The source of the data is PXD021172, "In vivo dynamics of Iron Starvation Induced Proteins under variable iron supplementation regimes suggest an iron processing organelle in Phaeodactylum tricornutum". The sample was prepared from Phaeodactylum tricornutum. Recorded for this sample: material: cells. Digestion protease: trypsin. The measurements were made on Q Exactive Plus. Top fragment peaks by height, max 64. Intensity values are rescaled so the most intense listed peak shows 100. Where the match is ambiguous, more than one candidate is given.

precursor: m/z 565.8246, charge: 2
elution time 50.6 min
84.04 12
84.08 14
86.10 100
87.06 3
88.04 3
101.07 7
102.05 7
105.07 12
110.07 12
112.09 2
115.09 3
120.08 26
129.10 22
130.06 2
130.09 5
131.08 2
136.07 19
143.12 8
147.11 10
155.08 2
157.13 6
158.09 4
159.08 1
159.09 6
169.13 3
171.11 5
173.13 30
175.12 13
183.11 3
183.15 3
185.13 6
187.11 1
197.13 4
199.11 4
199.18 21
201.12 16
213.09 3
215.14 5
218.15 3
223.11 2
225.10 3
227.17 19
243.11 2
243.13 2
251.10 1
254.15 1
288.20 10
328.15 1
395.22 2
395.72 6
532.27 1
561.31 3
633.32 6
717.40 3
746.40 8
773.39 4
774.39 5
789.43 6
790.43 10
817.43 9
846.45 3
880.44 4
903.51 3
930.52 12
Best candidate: TVLALTEDLR
Confidence: high
Lower-ranked matches: none
Formula: C49H87N13O17; Matched intensity: 44%; From protein: Cyclin C-terminal domain-containing protein (PTTT1_LOCUS22807, A0A8J9X3H2); Protein positions: 218-227; Neutral mass: 1129.635 Da
Peak identities:
84.04 imm(E-H2O)
86.10 imm(L/I)
88.04 imm(D)
102.05 imm(E)
112.09 imm(R-NH3)
158.09 y1-NH3
173.13 a2
175.12 y1
183.11 b2-H2O
201.12 b2
288.20 y2
532.27 y4
633.32 y5
746.40 y6
817.43 y7
930.52 y8